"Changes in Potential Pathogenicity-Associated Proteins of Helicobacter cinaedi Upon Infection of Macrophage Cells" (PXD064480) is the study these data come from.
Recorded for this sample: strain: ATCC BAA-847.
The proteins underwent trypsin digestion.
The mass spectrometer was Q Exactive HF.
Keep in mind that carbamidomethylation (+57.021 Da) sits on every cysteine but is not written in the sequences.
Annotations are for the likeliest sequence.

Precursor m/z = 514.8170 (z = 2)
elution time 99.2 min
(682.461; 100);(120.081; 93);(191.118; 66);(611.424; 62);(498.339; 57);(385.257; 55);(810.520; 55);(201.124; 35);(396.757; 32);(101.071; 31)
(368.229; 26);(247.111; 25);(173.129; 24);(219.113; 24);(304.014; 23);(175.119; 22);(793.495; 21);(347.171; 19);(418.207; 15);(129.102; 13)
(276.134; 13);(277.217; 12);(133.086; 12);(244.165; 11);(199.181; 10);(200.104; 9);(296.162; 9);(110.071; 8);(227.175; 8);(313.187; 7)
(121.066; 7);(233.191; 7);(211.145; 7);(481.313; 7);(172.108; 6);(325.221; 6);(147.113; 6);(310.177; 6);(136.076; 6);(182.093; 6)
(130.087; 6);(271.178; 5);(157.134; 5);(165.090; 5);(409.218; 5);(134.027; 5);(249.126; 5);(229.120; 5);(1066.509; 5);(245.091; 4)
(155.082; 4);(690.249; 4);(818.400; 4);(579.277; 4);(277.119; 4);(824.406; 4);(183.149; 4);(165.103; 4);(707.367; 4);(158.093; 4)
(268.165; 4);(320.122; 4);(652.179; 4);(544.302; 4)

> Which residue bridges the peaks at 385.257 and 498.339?
A residue mass of 113.084, that of leucine or isoleucine (L/I), matches the observed gap of 113.082.

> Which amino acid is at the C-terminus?
R = arginine.

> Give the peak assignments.
m/z 175.119: y1 +R
m/z 385.257: y3 +PL
m/z 498.339: y4 +L
m/z 611.424: y5 +I
m/z 682.461: y6 +A
m/z 810.520: y7 +Q
m/z 219.113: b2 +AF
m/z 347.171: b3 +Q
m/z 418.207: b4 +A
m/z 158.093: y1-NH3
m/z 271.178: y2-NH3
m/z 368.229: y3-NH3
m/z 481.313: y4-NH3
m/z 793.495: y7-NH3
m/z 191.118: a2
m/z 172.108: internal QA-CO
m/z 183.149: internal LP-CO
m/z 199.181: internal IL-CO
m/z 200.104: internal QA
m/z 211.145: internal LP
m/z 227.175: internal IL
m/z 276.134: internal FQ
m/z 313.187: internal QAI
m/z 101.071: imm. Q
m/z 120.081: imm. F

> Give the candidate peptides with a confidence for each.
AFQAILPLR
How sure: firm